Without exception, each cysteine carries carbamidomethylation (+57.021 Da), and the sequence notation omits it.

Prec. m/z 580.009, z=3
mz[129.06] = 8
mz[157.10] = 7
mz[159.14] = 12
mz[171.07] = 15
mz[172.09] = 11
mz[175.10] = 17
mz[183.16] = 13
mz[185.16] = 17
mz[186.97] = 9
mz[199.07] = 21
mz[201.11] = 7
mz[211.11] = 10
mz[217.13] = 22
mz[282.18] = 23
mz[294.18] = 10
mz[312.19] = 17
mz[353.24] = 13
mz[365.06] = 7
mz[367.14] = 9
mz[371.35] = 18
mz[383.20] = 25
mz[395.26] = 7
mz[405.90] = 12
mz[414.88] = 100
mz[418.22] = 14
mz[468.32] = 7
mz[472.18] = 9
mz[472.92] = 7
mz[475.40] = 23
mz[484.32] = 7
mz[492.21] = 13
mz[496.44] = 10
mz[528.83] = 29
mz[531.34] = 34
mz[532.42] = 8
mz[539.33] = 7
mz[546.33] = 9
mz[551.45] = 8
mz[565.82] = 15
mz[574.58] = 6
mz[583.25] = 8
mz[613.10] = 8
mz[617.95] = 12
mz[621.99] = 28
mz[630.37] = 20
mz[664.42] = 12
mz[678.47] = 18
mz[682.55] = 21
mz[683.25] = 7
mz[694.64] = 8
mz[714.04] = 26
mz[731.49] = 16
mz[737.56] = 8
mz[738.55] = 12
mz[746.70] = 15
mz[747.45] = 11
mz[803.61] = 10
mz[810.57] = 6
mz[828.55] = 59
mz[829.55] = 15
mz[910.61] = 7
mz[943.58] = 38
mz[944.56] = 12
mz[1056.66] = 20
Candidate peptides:
#1 TPIAISVLDPTVLKDR (50%)
#2 TPIAISVIDPTVLKDR (50%)
The I/L forms fit the peaks equally well.
Identified fragments under the best match:
mz,ion
157.10,y1-H2O
171.07,a2
175.10,y1
199.07,b2
294.18,b3-H2O
312.19,b3
353.24,y9^3
383.20,b4
414.88,y7^2 or y11^3
418.22,y3
468.32,a5
472.18,y8^2
496.44,b5
528.83,y9^2
531.34,y4
532.42,y4 13C
583.25,b6
613.10,y11-H2O^2
621.99,y11^2
630.37,y5
664.42,b7-H2O
678.47,y12^2
682.55,b7
714.04,y13^2
731.49,y6
828.55,y7
829.55,y7 13C
910.61,b9
943.58,y8
944.56,y8 13C
1056.66,y9

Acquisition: Species in the dataset: Rhizobium sp. Leaf68 and Sphingomonas sp. Leaf257. Digested with trypsin. Measured on Orbitrap Fusion (HCD). Expect fragment mass errors of up to 0.5 m/z.